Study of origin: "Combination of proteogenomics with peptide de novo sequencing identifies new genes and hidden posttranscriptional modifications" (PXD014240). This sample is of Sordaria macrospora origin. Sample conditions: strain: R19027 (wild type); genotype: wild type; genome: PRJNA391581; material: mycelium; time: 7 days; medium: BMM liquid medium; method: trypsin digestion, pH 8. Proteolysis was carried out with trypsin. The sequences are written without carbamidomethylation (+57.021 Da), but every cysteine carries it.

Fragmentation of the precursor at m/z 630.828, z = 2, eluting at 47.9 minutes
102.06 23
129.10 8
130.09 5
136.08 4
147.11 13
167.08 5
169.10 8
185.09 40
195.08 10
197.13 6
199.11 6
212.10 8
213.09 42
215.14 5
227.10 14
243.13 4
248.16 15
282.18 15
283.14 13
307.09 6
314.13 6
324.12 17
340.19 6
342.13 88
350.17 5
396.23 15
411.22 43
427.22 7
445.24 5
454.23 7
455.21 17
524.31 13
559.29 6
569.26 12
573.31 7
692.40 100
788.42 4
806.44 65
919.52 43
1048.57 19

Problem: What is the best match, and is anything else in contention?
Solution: DPELNPAIYTK (prob. 99%)

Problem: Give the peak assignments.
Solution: 102.06 [imm. E], 129.10 [y1-H2O], 130.09 [y1-NH3], 136.08 [imm. Y], 147.11 [y1], 169.10 [internal-PA], 185.09 [a2], 195.08 [b2-H2O], 199.11 [internal-PE-CO], 212.10 [internal-NP], 213.09 [b2], 215.14 [internal-EL-CO], 227.10 [internal-PE], 243.13 [internal-EL], 248.16 [y2], 282.18 [internal-PAI], 283.14 [internal-NPA], 314.13 [a3], 324.12 [b3-H2O], 340.19 [internal-PEL], 342.13 [b3], 396.23 [internal-LNPA], 411.22 [y3], 427.22 [a4], 445.24 [internal-PAIY], 454.23 [internal-PELN], 455.21 [b4], 524.31 [y4], 569.26 [b5], 573.31 [y10^2], 692.40 [y6], 788.42 [y7-H2O], 806.44 [y7], 919.52 [y8], 1048.57 [y9]

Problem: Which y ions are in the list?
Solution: y1, y2, y3, y4, y6, y7, y8, y9 and y10.

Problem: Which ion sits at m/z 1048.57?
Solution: Ion y9 is the peak at m/z 1048.57: the last 9 residues (ELNPAIYTK), charge 1+.